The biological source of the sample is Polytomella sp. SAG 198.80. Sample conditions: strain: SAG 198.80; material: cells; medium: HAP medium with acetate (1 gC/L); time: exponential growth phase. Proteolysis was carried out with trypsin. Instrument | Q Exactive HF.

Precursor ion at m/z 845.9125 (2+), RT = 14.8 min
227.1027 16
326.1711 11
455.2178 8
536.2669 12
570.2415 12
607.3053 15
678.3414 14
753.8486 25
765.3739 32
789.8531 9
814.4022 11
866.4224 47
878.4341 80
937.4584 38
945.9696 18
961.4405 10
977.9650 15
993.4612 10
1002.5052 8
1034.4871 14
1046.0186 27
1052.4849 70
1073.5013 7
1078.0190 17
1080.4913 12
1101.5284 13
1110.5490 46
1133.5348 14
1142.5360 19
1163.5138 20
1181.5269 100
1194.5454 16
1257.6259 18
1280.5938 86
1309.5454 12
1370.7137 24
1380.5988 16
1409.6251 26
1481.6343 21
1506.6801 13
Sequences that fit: {"LAPEVEDATSAASSSGAK": 0.99}
Mods: none
Molecular formula: C69H115N19O30
Precursor error: +2.8 ppm
Share of listed intensity explained: 52%
Observed mass: 1689.810 Da
Order taken from the database: L1-A2, P3-E4, S13-K18
Ions assigned: 536.2669 is y6+, 607.3053 is y7+, 678.3414 is y8+, 765.3739 is y9+, 866.4224 is y10+, 937.4584 is y11+, 1052.4849 is y12+, 1181.5269 is y13+, 1280.5938 is y14+, 1506.6801 is y16+, 753.8486 is y16++, 1163.5138 is y13-H2O+, 227.1027 is internal-PE, 326.1711 is internal-PEV, 570.2415 is internal-PEVED